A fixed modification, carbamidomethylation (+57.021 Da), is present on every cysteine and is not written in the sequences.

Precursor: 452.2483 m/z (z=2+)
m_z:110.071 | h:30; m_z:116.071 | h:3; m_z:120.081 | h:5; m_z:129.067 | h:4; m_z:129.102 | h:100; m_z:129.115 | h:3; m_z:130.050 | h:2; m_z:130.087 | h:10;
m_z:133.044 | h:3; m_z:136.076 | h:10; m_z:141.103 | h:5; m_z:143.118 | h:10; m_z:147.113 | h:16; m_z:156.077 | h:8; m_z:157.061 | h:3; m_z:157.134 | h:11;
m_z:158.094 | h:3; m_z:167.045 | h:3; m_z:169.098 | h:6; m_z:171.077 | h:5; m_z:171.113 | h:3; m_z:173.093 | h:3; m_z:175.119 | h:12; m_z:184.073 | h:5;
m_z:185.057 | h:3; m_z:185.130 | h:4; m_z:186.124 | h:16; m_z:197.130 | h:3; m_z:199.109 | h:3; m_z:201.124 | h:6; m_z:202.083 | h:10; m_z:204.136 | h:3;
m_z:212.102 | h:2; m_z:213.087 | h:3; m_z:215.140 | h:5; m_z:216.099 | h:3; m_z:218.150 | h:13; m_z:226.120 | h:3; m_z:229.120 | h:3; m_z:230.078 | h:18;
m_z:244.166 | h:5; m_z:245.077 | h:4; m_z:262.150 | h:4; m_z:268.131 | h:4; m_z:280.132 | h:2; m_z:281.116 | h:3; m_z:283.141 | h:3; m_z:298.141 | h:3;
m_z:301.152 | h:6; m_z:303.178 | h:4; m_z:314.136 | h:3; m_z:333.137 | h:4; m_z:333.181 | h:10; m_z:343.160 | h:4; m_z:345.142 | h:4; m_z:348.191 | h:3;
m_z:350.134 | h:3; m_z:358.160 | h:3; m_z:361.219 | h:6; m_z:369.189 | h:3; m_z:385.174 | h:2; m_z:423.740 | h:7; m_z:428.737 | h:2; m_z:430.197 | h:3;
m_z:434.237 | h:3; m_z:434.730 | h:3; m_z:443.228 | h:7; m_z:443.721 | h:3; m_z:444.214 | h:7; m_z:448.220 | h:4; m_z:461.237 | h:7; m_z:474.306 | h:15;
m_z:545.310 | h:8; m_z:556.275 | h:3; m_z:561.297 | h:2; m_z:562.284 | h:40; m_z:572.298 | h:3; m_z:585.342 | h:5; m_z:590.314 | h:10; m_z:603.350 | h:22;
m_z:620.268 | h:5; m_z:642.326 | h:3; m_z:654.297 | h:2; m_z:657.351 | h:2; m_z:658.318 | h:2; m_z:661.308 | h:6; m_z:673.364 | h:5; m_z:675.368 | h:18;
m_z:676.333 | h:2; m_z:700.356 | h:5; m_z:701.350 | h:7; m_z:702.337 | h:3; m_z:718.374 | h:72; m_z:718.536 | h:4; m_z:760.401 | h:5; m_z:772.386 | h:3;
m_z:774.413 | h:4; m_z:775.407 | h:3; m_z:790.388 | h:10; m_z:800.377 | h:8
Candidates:
1) GKDELVSR: 99%
Monoisotopic mass: 902.4821 Da
Precursor error: -0.1 ppm
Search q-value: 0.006
From protein: Uncharacterized protein si:ch211-14a17.10 isoform X1 (si:ch211-14a17.10, A0AC58HQF3)
Position in protein: 314-321
Taxon: Danio rerio
Observed mass: 902.482 Da
Ions assigned: y1+ at 175.119; y2+ at 262.150; y3+ at 361.219; y4+ at 474.306; y5+ at 603.350; y6+ at 718.374; y7++ at 423.740; b2+ at 186.124; b3+ at 301.152; b4+ at 430.197; y1-NH3+ at 158.094; y5-H2O+ at 585.342; y6-H2O+ at 700.356; y6-NH3+ at 701.350; b2-NH3+ at 169.098; b3-H2O+ at 283.141; internal DEL at 358.160; immonium R at 129.115

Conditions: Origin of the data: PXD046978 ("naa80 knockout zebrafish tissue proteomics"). Organism(s): Danio rerio. Tissue lysis in NP-40 buffer, reduction/alkylation, protein aggregation capture on magnetic beads, trypsin/LysC digestion, C18 desalting; nanoLC 50 cm C18, 195 min gradient, Orbitrap Exploris 480 DDA Top15 HCD. Sample details: material: gut; genotype: wild type. For digestion, trypsin was used. Acquired on Orbitrap Exploris 480 with HCD.